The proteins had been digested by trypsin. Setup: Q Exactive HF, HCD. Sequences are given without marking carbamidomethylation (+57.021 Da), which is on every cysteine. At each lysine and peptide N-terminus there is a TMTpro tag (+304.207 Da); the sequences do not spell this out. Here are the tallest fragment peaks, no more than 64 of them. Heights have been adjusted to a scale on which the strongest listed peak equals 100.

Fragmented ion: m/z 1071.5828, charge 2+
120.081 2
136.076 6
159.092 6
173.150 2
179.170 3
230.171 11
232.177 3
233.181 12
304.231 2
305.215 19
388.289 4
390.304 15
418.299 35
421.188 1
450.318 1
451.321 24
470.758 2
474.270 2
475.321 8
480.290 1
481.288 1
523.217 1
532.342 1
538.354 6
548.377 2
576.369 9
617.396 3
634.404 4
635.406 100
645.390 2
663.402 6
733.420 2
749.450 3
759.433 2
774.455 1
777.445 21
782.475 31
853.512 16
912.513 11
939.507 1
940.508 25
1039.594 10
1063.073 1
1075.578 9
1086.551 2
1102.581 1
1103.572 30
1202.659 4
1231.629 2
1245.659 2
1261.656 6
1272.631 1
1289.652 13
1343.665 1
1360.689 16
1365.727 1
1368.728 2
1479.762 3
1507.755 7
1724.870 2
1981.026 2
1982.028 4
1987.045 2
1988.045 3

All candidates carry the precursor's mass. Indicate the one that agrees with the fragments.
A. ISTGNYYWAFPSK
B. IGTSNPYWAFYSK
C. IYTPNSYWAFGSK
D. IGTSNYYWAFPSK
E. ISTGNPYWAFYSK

Choice D, IGTSNYYWAFPSK.

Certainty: 0.99
Matched peaks:
Imm-F	120.08
Imm-Y	136.08
Imm-W	159.09
tag ion	305.22
a(1)+	390.30
b(1)+	418.30
internal YWA	421.19
y(1)+	451.32
b(2)+	475.32
y(2)+	538.35
a(3)+	548.38
b(3)+	576.37
y(3)-H2O+	617.40
y(3)+	635.41
b(4)-H2O+	645.39
b(4)+	663.40
a(5)+	749.45
b(5)-H2O+	759.43
b(5)+	777.45
y(4)+	782.48
y(5)+	853.51
a(6)+	912.51
b(6)+	940.51
y(6)+	1039.59
p-NH3++	1063.07
a(7)+	1075.58
b(7)-NH3+	1086.55
b(7)+	1103.57
y(7)+	1202.66
a(8)+	1261.66
b(8)-NH3+	1272.63
b(8)+	1289.65
b(9)-NH3+	1343.67
b(9)+	1360.69
y(8)+	1365.73
y(9)+	1479.76
b(10)+	1507.76
y(12)+	1724.87